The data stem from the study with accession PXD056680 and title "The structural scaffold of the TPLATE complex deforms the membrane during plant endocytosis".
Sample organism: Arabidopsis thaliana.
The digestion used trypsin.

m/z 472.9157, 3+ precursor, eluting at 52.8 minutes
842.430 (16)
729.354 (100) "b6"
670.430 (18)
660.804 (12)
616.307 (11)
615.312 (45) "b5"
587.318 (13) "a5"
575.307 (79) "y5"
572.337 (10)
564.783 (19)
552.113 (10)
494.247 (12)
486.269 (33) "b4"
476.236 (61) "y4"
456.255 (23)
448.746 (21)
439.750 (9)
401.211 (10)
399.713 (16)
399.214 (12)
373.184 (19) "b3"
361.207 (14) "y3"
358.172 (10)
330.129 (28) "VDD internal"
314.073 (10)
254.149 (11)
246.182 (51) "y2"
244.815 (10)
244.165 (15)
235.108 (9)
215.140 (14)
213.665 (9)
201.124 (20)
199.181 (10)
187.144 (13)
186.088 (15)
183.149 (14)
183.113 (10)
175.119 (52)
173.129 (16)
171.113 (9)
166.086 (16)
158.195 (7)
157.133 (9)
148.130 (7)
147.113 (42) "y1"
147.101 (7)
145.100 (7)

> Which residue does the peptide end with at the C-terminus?
Residue: lysine (K).

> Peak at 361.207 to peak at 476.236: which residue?
A residue mass of 115.027, that of aspartate (D), matches the observed gap of 115.029.

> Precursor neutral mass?
Take the m/z, subtract 1.00728, multiply what remains by 3, and you get 1415.725 Da.

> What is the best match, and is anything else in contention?
TRDLENLVDDVK
Probability: 99%
Competing matches: none found

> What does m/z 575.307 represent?
m/z 575.307 is assigned as y5, that is, the last 5 residues (VDDVK), charge 1+.